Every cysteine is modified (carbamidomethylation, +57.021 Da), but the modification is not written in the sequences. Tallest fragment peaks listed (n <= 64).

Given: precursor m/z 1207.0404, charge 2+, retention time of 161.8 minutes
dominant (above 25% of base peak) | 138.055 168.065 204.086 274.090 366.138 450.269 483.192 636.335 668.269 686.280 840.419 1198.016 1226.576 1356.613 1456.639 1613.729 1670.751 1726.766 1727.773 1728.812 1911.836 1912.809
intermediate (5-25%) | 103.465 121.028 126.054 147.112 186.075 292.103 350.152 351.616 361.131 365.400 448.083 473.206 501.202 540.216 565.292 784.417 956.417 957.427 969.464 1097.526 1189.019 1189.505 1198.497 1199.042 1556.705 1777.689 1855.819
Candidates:
1) GGGSGGGAGGAGGGVTEEQEGFADGFVK at M+1 [fairly confident, 90%]
Mods: none; Intensity explained: 50%; Protein's organism: Homo sapiens; Order not shown by the fragments: G1-A8, G9-A11, G12-V15, T16-E17, G21-F22, G25-V27
Identified fragments:
mz,ion
147.112,y1+
450.269,y4+
565.292,y5+
636.335,y6+
840.419,y8+
969.464,y9+
1097.526,y10+
1226.576,y11+
1456.639,y13+
1726.766,y17+
1911.836,y20+
501.202,b8+
686.280,b11+
956.417,b15+
483.192,b8-H2O+
540.216,b9-H2O+
668.269,b11-H2O+
473.206,a8+
1198.016,precursor-NH3++
957.427,b15+ M+1
1727.773,y17+ M+1

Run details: This sample is of Homo sapiens origin. Experimental condition: fraction: 08. The digestion used trypsin. Fragmented using HCD.